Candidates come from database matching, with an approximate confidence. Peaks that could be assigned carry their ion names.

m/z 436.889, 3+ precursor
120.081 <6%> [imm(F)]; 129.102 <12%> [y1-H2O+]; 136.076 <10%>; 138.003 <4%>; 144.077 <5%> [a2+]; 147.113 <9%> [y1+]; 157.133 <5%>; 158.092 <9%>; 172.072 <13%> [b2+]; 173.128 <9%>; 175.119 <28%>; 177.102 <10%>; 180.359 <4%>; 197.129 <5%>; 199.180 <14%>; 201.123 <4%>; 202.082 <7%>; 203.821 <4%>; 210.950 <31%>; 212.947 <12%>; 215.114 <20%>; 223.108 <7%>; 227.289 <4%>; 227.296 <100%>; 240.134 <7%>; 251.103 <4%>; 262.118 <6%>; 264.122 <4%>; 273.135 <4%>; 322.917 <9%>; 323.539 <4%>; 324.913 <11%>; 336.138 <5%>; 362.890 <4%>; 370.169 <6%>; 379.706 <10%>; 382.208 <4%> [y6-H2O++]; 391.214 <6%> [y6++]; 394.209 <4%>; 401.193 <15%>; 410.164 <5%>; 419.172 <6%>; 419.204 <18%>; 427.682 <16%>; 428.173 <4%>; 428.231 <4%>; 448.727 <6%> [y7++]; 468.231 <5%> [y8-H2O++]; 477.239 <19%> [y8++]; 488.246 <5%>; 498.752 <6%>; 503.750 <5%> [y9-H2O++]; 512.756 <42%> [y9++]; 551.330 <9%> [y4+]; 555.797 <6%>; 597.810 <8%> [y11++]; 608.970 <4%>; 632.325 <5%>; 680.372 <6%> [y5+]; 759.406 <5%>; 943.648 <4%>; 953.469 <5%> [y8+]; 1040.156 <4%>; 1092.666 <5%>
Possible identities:
* NGLAGDTETFRK 0.99
Mods: none | Molecular formula: C55H89N17O20 | Matched intensity: 25% | Bonds covered: 9 of 11 | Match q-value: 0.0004 | Species: Homo sapiens | Precursor neutral mass: 1307.645 Da | Residues whose order the peaks leave open: T9-R11

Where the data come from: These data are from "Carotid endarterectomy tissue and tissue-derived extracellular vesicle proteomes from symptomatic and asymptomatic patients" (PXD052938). This one is from Homo sapiens. Proteins were digested with trypsin. Spectra were acquired by HCD fragmentation; the instrument was Orbitrap Exploris 480.